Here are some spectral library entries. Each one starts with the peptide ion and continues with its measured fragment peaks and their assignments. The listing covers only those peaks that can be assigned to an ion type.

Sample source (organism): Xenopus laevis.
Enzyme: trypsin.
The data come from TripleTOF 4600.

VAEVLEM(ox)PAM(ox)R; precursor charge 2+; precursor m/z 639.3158
300.157	68	b3
399.227	14	b4
413.240	30	internal AEVL
490.250	72	y4
637.284	38	y5
702.327	66	y6-CH4SO
766.326	100	y6
862.392	11	y7-NH3
879.420	98	y7
914.482	17	y8-CH4SO
978.480	8	y8
1107.514	24	y9
Match probability: 99%

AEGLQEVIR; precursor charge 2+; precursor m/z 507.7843
201.087	18	b2
258.110	15	b3
271.176	3	y2-NH3
288.207	8	y2
343.197	12	a4
371.192	6	b4
387.273	9	y3
481.249	3	b5-H2O
499.273	6	precursor-NH3++
516.314	24	y4
626.376	7	y5-H2O
627.352	14	y5-NH3
644.377	57	y5
727.368	2	b7
739.461	4	y6-H2O
757.464	14	y6
797.465	5	y7-NH3
814.484	100	y7
943.524	4	y8
1014.565	18	precursor
Match probability: 99%

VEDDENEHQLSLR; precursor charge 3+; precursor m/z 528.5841
201.123	14	a2
229.113	7	b2
375.230	10	y3
488.317	10	y4
616.366	20	y5
753.432	12	y6
864.451	5	y7-H2O
996.512	12	y8
1355.630	100	y11
Match probability: 99%

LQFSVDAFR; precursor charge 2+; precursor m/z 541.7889
225.122	6	b2-NH3
242.147	19	b2
305.164	5	y2-NH3
393.225	16	y3
449.203	2	internal FSVD
508.251	11	y4
607.328	9	y5
694.356	26	y6
823.427	2	y7-H2O
824.406	4	y7-NH3
841.435	100	y7
951.478	9	y8-H2O
969.492	5	y8
Match probability: 99%

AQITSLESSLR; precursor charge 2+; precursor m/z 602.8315
313.188	16	b3
375.239	5	y3
462.271	16	y4
494.271	4	y9-H2O++
573.294	5	y5-H2O
591.310	22	y5
774.402	4	y7-NH3
791.429	47	y7
874.468	5	y8-H2O
892.471	100	y8
1005.570	91	y9
1116.577	9	y10-NH3
Match probability: 99%